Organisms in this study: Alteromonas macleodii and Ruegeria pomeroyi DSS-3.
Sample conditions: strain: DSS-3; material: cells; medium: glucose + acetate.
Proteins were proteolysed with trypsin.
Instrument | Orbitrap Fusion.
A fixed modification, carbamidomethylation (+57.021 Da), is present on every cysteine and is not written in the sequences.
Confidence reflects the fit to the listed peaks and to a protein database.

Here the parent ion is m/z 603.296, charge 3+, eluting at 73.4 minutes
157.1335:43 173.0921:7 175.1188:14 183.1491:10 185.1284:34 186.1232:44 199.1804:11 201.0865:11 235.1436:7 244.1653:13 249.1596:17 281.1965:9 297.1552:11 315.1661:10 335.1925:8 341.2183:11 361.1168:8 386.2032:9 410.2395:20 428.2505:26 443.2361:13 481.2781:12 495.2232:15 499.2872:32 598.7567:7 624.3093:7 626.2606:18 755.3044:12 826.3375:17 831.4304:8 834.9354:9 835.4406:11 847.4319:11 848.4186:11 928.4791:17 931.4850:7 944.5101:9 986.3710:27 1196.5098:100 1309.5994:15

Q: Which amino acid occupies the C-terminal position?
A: That is lysine (K).

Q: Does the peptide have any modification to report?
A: None.

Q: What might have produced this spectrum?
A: IAEGKLPICAEMCSTK (confidence 0.99)

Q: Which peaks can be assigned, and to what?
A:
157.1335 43 a2+
173.0921 7 AE-CO internal
175.1188 14 unknown
183.1491 10 unknown
185.1284 34 b2+
186.1232 44 GK internal
199.1804 11 unknown
201.0865 11 AE internal
235.1436 7 unknown
244.1653 13 unknown
249.1596 17 unknown
281.1965 9 unknown
297.1552 11 EGK-H2O internal
315.1661 10 EGK internal
335.1925 8 y3+
341.2183 11 unknown
361.1168 8 CAE internal
386.2032 9 AEGK internal
410.2395 20 unknown
428.2505 26 EGKL internal
443.2361 13 unknown
481.2781 12 b5-H2O+
495.2232 15 y4+
499.2872 32 b5+
598.7567 7 y10++
624.3093 7 unknown
626.2606 18 y5+
755.3044 12 y6+
826.3375 17 y7+
831.4304 8 unknown
834.9354 9 unknown
835.4406 11 unknown
847.4319 11 unknown
848.4186 11 unknown
928.4791 17 unknown
931.4850 7 unknown
944.5101 9 unknown
986.3710 27 y8+
1196.5098 100 y10+
1309.5994 15 y11+

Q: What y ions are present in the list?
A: y3, y4, y5, y6, y7, y8, y10 and y11.

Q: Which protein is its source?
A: Formate dehydrogenase, iron-sulfur subunit, putative (SPO1795, Q5LSH3, Ruegeria pomeroyi), residues 143 to 158.